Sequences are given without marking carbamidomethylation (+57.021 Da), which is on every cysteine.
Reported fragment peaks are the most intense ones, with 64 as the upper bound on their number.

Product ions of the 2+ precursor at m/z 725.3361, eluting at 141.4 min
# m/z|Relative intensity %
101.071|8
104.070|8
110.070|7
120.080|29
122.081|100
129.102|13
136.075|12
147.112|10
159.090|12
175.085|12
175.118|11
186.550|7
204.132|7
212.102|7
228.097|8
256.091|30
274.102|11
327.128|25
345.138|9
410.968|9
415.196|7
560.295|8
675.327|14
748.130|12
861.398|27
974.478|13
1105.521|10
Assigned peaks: 147.112 [y1] | 204.132 [y2] | 560.295 [y5] | 675.327 [y6] | 861.398 [y7] | 974.478 [y8] | 1105.521 [y9] | 274.102 [b3] | 345.138 [b4] | 129.102 [y1-18] | 256.091 [b3-18] | 327.128 [b4-18] | 415.196 [LWD internal] | 159.090 [imm. W]
Proposed sequence: DGTAMLWDLNEGK (prob. 0.99)
Modifications: none
Chemical formula: C62H96N16O22S
Theoretical neutral mass: 1448.6606 Da
Mass error: -2.0 ppm
Measured neutral mass: 1448.658 Da
Order taken from the database: D1-T3, L9-E11

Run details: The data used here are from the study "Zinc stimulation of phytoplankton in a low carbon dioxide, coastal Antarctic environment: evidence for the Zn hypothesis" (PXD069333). The sample: organism: marine phytoplankton community (marine metagenome); material: seawater particulate biomass on GFF filter; setting: coastal Antarctic surface ocean, shipboard incubation; treatment: iron + zinc. Digestion was done with trypsin. Instrument for these spectra: Orbitrap Fusion.